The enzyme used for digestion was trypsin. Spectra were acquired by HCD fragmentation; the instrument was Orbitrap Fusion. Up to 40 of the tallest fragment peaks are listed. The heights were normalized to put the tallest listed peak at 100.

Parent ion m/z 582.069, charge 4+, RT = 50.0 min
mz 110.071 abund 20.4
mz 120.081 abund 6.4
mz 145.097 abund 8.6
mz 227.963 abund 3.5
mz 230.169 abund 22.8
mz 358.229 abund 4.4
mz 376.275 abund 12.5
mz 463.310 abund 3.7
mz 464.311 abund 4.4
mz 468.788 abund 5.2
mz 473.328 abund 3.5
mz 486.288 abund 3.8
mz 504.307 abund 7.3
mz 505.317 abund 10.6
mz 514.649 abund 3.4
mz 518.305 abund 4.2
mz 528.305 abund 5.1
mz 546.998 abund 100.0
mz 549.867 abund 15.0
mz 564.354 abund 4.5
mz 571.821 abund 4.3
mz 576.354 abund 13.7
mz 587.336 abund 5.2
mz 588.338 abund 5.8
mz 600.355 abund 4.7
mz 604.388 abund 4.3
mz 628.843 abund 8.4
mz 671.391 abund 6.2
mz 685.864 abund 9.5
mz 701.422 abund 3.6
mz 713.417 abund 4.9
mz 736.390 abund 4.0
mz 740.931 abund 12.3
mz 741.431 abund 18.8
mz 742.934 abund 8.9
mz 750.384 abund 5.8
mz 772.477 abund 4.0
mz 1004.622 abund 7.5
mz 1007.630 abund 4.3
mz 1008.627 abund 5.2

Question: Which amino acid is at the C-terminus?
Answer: That is lysine (K).

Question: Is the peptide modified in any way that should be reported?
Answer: Yes. Present: a TMT 6/10/11-plex tag on the N-terminus and a TMT 6/10/11-plex tag on K16.

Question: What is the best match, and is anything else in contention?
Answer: (+229.16)-RLNEEIASNNELHAEK(+229.16) - 0.99

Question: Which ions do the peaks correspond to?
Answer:
* 376.28 = y1
* 505.32 = y2
* 576.35 = y3
* 713.42 = y4
* 528.31 = b7(2+)
* 571.82 = b8(2+)
* 628.84 = b9(2+)
* 685.86 = b10(2+)
* 750.38 = b11(2+)
* 110.07 = imm H
* 230.17 = cleaved tag

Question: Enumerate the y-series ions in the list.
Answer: y1, y2, y3 and y4.